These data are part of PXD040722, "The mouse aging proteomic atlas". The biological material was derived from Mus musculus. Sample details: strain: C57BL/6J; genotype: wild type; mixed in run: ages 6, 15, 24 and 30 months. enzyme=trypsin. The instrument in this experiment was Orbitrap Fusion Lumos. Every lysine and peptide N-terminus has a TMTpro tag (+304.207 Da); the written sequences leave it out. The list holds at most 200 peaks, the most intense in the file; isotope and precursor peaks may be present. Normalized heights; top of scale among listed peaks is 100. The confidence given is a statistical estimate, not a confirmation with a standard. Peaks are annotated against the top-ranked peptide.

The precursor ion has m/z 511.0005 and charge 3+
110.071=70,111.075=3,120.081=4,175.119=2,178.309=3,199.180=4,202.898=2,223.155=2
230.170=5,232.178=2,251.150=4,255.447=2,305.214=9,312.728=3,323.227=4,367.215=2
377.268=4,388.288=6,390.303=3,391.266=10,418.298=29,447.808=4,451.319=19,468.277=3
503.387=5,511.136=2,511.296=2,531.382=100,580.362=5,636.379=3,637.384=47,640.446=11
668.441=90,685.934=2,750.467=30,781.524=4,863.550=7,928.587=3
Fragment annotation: y1 +K at 451.319, y2 +E at 580.362, y3 +G at 637.384, y4 +L at 750.467, y5 +L at 863.550, b1 +L at 418.298, b2 +I at 531.382, b3 +H at 668.441, b4 +L at 781.524, b4++ at 391.266, b5++ +L at 447.808, a1 at 390.303, a2 at 503.387, a3 at 640.446, int IH-CO at 223.155, int IH at 251.150, H immonium at 110.071, cleaved tag at 305.214, H immonium isotope at 111.075
Best hit: LIHLLGEK (confidence 50%) / ILHILGEK (confidence 50%)
Neutral mass: 1529.980 Da